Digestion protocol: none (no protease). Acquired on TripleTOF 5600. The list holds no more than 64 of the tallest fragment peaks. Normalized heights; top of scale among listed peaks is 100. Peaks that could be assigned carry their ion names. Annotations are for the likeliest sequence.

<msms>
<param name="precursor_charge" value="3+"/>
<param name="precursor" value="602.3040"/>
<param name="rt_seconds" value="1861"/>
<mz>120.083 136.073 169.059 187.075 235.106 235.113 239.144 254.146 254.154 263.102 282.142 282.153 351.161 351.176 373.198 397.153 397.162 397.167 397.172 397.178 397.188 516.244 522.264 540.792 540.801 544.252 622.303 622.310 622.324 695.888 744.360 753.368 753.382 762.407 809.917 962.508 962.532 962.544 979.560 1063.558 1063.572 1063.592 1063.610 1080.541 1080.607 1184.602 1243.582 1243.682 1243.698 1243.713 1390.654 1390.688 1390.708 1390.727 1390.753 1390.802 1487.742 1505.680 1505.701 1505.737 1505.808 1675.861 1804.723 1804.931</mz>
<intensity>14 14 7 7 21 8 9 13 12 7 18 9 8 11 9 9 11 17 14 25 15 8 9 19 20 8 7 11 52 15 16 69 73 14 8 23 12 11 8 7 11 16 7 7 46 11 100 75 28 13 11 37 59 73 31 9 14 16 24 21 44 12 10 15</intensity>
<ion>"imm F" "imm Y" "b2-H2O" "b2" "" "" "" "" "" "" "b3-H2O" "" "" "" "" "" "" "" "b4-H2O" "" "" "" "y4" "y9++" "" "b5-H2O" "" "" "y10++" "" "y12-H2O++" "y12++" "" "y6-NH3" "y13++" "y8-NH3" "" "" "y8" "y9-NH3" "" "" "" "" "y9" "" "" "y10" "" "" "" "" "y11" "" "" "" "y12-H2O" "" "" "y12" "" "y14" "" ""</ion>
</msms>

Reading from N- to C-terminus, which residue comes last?
Residue: glutamate (E).

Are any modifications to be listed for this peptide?
No, none to report.

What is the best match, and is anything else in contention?
EGIDFYTSITRARFE 0.99

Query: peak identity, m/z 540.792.
The signal at m/z 540.792 corresponds to y9++, namely the last 9 residues (TSITRARFE), charge 2+.

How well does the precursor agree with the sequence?
Compared with the calculated m/z (602.3003), the error amounts to +6.1 ppm.